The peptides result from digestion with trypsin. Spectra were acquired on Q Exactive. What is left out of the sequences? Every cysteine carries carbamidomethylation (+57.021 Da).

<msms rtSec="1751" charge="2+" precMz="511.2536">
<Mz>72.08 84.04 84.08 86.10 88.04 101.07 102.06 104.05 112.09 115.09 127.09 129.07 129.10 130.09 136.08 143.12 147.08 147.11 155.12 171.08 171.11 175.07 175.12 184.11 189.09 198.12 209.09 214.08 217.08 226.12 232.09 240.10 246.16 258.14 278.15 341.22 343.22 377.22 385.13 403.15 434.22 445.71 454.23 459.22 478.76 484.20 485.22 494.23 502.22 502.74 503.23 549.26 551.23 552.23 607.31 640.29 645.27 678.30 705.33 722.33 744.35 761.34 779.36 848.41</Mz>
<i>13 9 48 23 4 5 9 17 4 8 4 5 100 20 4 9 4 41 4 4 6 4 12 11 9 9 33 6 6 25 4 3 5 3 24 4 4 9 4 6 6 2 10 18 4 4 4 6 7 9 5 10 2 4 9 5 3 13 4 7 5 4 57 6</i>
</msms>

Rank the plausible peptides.
1. NKGDTEVMK, probability 0.99

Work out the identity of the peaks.
72.08 immonium V | 84.04 immonium E-H2O | 84.08 immonium K-NH3 | 88.04 immonium D | 102.06 immonium E | 104.05 immonium M | 129.10 y1-H2O | 130.09 y1-NH3 | 147.11 y1 | 226.12 b2-NH3 | 278.15 y2 | 377.22 y3 | 403.15 internal GDTE | 445.71 y8-NH3^2 | 454.23 y8^2 | 502.74 prec-NH3^2 | 607.31 y5 | 722.33 y6 | 744.35 b7 | 761.34 y7-H2O | 779.36 y7

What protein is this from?
Chromogranin-A (CHGA, A0A5F7Z8Q1, Macaca mulatta), residues 165 to 173 (other genes whose proteins hold it: 1).

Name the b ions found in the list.
b7.